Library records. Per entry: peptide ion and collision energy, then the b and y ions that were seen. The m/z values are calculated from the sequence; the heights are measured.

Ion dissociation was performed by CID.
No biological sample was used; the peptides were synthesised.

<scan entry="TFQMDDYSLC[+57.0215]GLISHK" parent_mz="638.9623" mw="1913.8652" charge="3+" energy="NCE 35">
<moz>186.106 249.123 284.172 299.190 371.204 377.182 407.716 464.258 484.288 507.774 508.222 589.305 597.372 623.249 646.819 654.393 704.332 738.276 769.853 814.424 833.882 884.887 901.340 907.416 927.508 988.372 1014.540 1101.456 1177.603 1261.486 1292.630 1318.508 1407.657 1431.592 1538.698</moz>
<rel_int>1 6 1 1 1 2 1 1 1 3 3 3 1 1 1 1 11 1 21 2 100 1 1 2 1 1 1 1 1 1 1 1 1 1 1</rel_int>
<annotation>"y3²⁺" "b2" "y2" "y5²⁺" "y3" "b3" "y7²⁺" "y8²⁺" "y4" "y9²⁺" "b4" "y10²⁺" "y5" "b5" "y11²⁺" "y6" "y12²⁺" "b6" "y13²⁺" "y7" "y14²⁺" "b15²⁺" "b7" "y15²⁺" "y8" "b8" "y9" "b9" "y10" "b10" "y11" "b11" "y12" "b12" "y13"</annotation>
</scan>

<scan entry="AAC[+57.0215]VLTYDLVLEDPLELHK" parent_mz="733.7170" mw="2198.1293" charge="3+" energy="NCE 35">
<moz>263.653 284.172 303.112 320.195 368.721 397.256 402.181 426.235 490.756 515.265 526.298 547.298 596.832 616.312 639.382 653.374 710.888 736.435 779.376 792.419 842.943 851.462 894.403 899.485 949.019 980.505 1007.487 1027.019 1029.035 1064.553 1093.589 1106.555 1192.657 1219.639 1305.741 1348.682 1420.768 1463.709 1560.761 1583.832 1673.845 1684.879 1797.963 1802.888</moz>
<rel_int>1 1 10 1 4 1 7 1 1 7 1 2 2 4 1 4 7 3 1 17 41 4 1 100 69 4 1 1 24 1 3 1 1 1 1 1 1 1 1 1 1 1 1 1</rel_int>
<annotation>"y4²⁺" "y2" "b3" "y5²⁺" "y6²⁺" "y3" "b4" "y7²⁺" "y8²⁺" "b5" "y4" "y9²⁺" "y10²⁺" "b6" "y5" "y11²⁺" "y12²⁺" "y6" "b7" "y13²⁺" "y14²⁺" "y7" "b8" "y15²⁺" "y16²⁺" "y8" "b9" "b18²⁺" "y17²⁺" "y18²⁺" "y9" "b10" "y10" "b11" "y11" "b12" "y12" "b13" "b14" "y13" "b15" "y14" "y15" "b16"</annotation>
</scan>

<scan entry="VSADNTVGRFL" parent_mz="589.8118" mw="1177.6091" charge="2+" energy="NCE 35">
<moz>187.108 258.145 279.170 296.184 373.172 403.730 435.271 450.730 461.243 492.293 496.762 524.265 540.278 687.331 692.409 744.352 806.452 900.453 921.479 992.516 1047.522 1079.548</moz>
<rel_int>2 1 16 2 7 1 12 5 2 63 10 100 7 12 7 2 11 28 10 12 11 5</rel_int>
<annotation>"b2" "b3" "y2" "y5²⁺" "b4" "y7²⁺" "y3" "b9²⁺" "y8²⁺" "y4" "y9²⁺" "b10²⁺" "y10²⁺" "b7" "y6" "b8" "y7" "b9" "y8" "y9" "b10" "y10"</annotation>
</scan>

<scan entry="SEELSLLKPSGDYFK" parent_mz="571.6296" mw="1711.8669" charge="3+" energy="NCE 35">
<moz>217.082 229.126 294.181 315.150 346.124 407.193 450.755 457.245 459.209 471.240 499.282 527.782 546.241 571.309 584.324 627.840 628.822 629.293 659.325 684.382 710.354 716.325 748.903 772.409 783.888 813.378 813.425 900.504 941.473 997.556</moz>
<rel_int>11 1 1 1 6 19 8 2 6 12 1 6 4 1 8 34 4 4 4 26 1 1 100 13 1 30 30 4 1 1</rel_int>
<annotation>"b2" "y3²⁺" "y2" "y5²⁺" "b3" "y7²⁺" "b8²⁺" "y3" "b4" "y8²⁺" "b9²⁺" "y9²⁺" "b5" "b11²⁺" "y10²⁺" "y11²⁺" "b12²⁺" "y5" "b6" "y12²⁺" "b13²⁺" "y6" "y13²⁺" "b7" "b14²⁺" "y7" "y14²⁺" "b8" "y8" "b9"</annotation>
</scan>

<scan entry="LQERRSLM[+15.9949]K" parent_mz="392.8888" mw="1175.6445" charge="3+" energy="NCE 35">
<moz>147.113 204.120 242.150 264.150 325.686 342.201 385.717 403.737 407.232 442.259 468.258 494.264 515.777 527.294 532.287 650.365 683.395 883.511</moz>
<rel_int>6 1 25 1 4 5 3 94 2 20 8 7 100 1 10 1 1 1</rel_int>
<annotation>"y1" "y3²⁺" "b2" "b4²⁺" "y5²⁺" "b5²⁺" "b6²⁺" "y6²⁺" "y3" "b7²⁺" "y7²⁺" "y4" "b8²⁺" "b4" "y8²⁺" "y5" "b5" "b7"</annotation>
</scan>

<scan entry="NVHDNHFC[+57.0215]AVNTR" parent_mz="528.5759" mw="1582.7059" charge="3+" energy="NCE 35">
<moz>175.119 176.092 195.608 214.119 245.143 276.167 280.661 290.627 351.178 359.157 360.677 390.210 432.691 434.211 466.204 489.278 502.740 512.706 548.225 560.315 580.247 597.759 617.275 654.781 705.304 717.306 720.346 735.339 864.375 867.414 1004.473 1024.405 1095.443 1118.516 1194.511 1233.543</moz>
<rel_int>1 1 1 8 1 2 1 1 6 9 4 9 22 36 21 16 16 21 8 100 3 4 60 2 1 27 50 3 2 13 1 1 1 2 1 1</rel_int>
<annotation>"y1" "b3²⁺" "y3²⁺" "b2" "y4²⁺" "y2" "y5²⁺" "b5²⁺" "b3" "b6²⁺" "y6²⁺" "y3" "b7²⁺" "y7²⁺" "b4" "y4" "y8²⁺" "b8²⁺" "b9²⁺" "y5" "b5" "b10²⁺" "y10²⁺" "b11²⁺" "b12²⁺" "b6" "y6" "y12²⁺" "b7" "y7" "y8" "b8" "b9" "y9" "b10" "y10"</annotation>
</scan>